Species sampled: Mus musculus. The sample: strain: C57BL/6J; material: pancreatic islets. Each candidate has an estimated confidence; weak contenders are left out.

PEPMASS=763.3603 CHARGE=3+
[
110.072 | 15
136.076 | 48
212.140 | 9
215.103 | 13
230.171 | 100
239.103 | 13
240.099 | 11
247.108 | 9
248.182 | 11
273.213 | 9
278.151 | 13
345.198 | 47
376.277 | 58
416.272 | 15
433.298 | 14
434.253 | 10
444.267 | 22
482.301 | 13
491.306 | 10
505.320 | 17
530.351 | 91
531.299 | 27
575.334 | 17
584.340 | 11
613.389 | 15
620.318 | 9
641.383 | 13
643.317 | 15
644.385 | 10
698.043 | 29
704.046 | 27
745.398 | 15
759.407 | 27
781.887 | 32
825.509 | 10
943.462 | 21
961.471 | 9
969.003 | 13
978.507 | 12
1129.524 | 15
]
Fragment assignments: 376.277 (y1 +K[TMT6plex]), 433.298 (y2 +G), 530.351 (y3 +P), 345.198 (b1 +[TMT6plex]-D), 444.267 (b2 +V), 531.299 (b3 +S), 644.385 (b4 +L), 759.407 (b5 +D), 613.389 (y4-H3PO4), 482.301 (y7-H3PO4^2), 575.334 (y9-H3PO4^2), 943.462 (b7-H3PO4), 1129.524 (b9-H3PO4), 643.317 (b10-H3PO4^2), 416.272 (a2), 230.171 (cleaved tag)
Proposed peptide: [TMT6plex]-DVSLDS[Phospho]DADRPPT[Phospho]PGK[TMT6plex]
Assignment confidence: 0.99
Next best: none found
Modified residues: a TMT 6/10/11-plex tag on the N-terminus, phosphorylation on S6, phosphorylation on T13 and a TMT 6/10/11-plex tag on K16 | Theoretical neutral mass: 2287.0540 Da | Neutral mass: 2287.059 Da